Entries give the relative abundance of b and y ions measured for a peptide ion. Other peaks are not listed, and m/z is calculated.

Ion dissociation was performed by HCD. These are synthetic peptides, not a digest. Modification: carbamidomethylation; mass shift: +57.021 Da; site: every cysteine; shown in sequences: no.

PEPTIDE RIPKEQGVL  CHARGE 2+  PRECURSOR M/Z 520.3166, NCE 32
```text
132.102:10.0 [y1];
231.170:10.0 [y2];
270.192:100.0 [b2];
312.695:10.0 [b5++];
367.245:8.0 [b3];
376.724:26.0 [b6++];
405.235:20.0 [b7++];
454.769:77.0 [b8++];
495.340:35.0 [b4];
624.383:25.0 [b5];
752.441:20.0 [b6];
770.441:19.0 [y7];
809.463:19.0 [b7];
908.531:7.0 [b8]
```

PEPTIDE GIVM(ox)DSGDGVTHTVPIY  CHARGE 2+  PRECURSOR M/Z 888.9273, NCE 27
```text
171.113:9.0 [b2];
182.081:2.0 [y1];
270.181:13.0 [b3];
295.165:7.0 [y2];
392.218:100.0 [y3];
417.217:6.0 [b4];
491.286:2.0 [y4];
532.244:3.0 [b5];
619.276:2.0 [b6];
643.788:4.0 [b13++];
693.322:4.0 [b14++];
729.393:3.0 [y6];
741.848:7.0 [b15++];
791.324:2.0 [b8];
798.390:3.0 [b16++];
803.875:2.0 [y15++];
830.441:3.0 [y7];
947.414:2.0 [b10];
986.531:4.0 [y9];
1101.557:1.0 [y10];
1158.579:6.0 [y11];
1185.521:2.0 [b12];
1245.611:6.0 [y12];
1286.568:7.0 [b13];
1360.638:8.0 [y13];
1385.637:37.0 [b14];
1507.673:5.0 [y14]
```

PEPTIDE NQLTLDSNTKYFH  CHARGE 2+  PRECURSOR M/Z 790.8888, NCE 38
```text
156.077:61.0 [y1];
243.109:100.0 [b2];
303.145:18.0 [y2];
356.193:27.0 [b3];
457.241:5.0 [b4];
466.208:14.0 [y3];
594.303:12.0 [y4];
695.351:5.0 [y5];
809.394:2.0 [y6];
896.426:7.0 [y7];
1011.453:6.0 [y8];
1124.537:4.0 [y9];
1225.585:5.0 [y10];
1338.669:2.0 [y11]
```

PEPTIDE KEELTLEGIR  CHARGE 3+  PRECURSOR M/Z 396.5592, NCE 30
```text
173.116:1.0 [y3++];
175.119:31.0 [y1];
258.145:7.0 [b2];
288.203:6.0 [y2];
294.179:3.0 [y5++];
301.163:2.0 [b5++];
345.224:82.0 [y3];
387.187:11.0 [b3];
474.267:100.0 [y4];
500.271:17.0 [b4];
587.351:30.0 [y5];
601.319:26.0 [b5];
688.399:2.0 [y6];
714.403:9.0 [b6]
```

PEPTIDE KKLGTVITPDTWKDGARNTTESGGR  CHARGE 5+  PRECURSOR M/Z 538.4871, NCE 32
```text
129.102:28.0 [b2++];
175.119:7.0 [y1];
257.197:3.0 [b2];
289.162:2.0 [y3];
314.213:4.0 [b6++];
370.281:2.0 [b3];
370.755:2.0 [b7++];
376.194:7.0 [y4];
427.303:2.0 [b4];
450.224:2.0 [y13+++];
505.237:3.0 [y5];
512.250:2.0 [y14+++];
524.760:2.0 [y10++];
527.319:1.0 [b10++];
528.350:5.0 [b5];
545.933:12.0 [y15+++];
553.271:30.0 [y11++];
584.275:9.0 [y16+++];
606.284:2.0 [y6];
610.784:26.0 [y12++];
616.626:100.0 [y17+++];
627.419:14.0 [b6];
650.308:48.0 [y18+++];
674.832:18.0 [y13++];
688.003:3.0 [y19+++];
740.503:2.0 [b7];
767.871:8.0 [y14++];
818.395:11.0 [y15++];
821.375:1.0 [y8];
875.909:8.0 [y16++];
924.435:13.0 [y17++]
```

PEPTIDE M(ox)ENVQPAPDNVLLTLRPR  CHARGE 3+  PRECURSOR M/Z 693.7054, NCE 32
```text
272.172:3.0 [y2];
277.085:15.0 [b2];
391.128:14.0 [b3];
490.197:14.0 [b4];
541.357:13.0 [y4];
618.255:2.0 [b5];
642.405:1.0 [y5];
647.385:16.0 [y11++];
682.904:6.0 [y12++];
731.430:100.0 [y13++];
755.489:1.0 [y6];
795.460:12.0 [y14++];
844.994:10.0 [y15++];
868.573:1.0 [y7];
902.015:9.0 [y16++];
966.537:2.0 [y17++]
```

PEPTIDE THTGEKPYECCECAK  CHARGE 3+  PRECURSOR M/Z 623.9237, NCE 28
```text
147.113:5.6 [y1];
218.150:3.3 [y2];
239.114:74.5 [b2];
340.162:8.9 [b3];
378.181:3.3 [y3];
457.722:3.3 [b8++];
507.223:2.2 [y4];
526.226:3.3 [b5];
602.259:2.2 [b10++];
608.725:11.1 [y9++];
654.321:2.2 [b6];
667.254:4.4 [y5];
672.773:7.8 [y10++];
746.795:3.3 [b12++];
765.805:18.9 [y12++];
816.329:100.0 [y13++];
827.284:11.1 [y6];
956.327:11.1 [y7];
1043.479:1.1 [b9];
1119.390:3.3 [y8];
1216.443:22.2 [y9]
```